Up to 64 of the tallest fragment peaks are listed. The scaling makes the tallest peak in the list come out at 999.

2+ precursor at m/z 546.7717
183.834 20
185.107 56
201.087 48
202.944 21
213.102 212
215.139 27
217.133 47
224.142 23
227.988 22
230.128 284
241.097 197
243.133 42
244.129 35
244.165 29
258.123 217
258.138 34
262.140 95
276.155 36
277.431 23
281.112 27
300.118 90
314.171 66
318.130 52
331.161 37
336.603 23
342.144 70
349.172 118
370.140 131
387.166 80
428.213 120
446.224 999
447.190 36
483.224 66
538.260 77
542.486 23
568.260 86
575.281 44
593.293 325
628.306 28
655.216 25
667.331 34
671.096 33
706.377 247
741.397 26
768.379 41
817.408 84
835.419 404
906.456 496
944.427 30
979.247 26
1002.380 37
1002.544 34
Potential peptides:
1. WAELFPSDK (almost certain, 99%)
Intensity explained: 72%
Bonds covered: 7 of 8
Taxon: Chlorobaculum tepidum
Interpreted peaks:
183.834 20 none
185.107 56 none
201.087 48 int. AE
202.944 21 none
213.102 212 none
215.139 27 int. EL-CO
217.133 47 none
224.142 23 none
227.988 22 none
230.128 284 a2
241.097 197 none
243.133 42 int. EL
244.129 35 y2-H2O
244.165 29 none
258.123 217 b2
258.138 34 none
262.140 95 y2
276.155 36 none
277.431 23 none
281.112 27 none
300.118 90 int. PSD
314.171 66 int. AEL
318.130 52 none
331.161 37 y3-H2O
336.603 23 none
342.144 70 none
349.172 118 y3
370.140 131 none
387.166 80 b3
428.213 120 y4-H2O
446.224 999 y4
447.190 36 int. FPSD
483.224 66 none
538.260 77 p-NH3++
542.486 23 none
568.260 86 none
575.281 44 y5-H2O
593.293 325 y5
628.306 28 none
655.216 25 none
667.331 34 none
671.096 33 none
706.377 247 y6
741.397 26 none
768.379 41 none
817.408 84 y7-H2O
835.419 404 y7
906.456 496 y8
944.427 30 none
979.247 26 none
1002.380 37 none
1002.544 34 none

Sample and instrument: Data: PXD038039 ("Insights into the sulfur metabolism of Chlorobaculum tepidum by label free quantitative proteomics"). Source species: Chlorobaculum tepidum TLS. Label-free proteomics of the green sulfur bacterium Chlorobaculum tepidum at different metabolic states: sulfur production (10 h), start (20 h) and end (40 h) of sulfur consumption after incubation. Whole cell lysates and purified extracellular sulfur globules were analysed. The protease here was trypsin. The fragments were produced by HCD.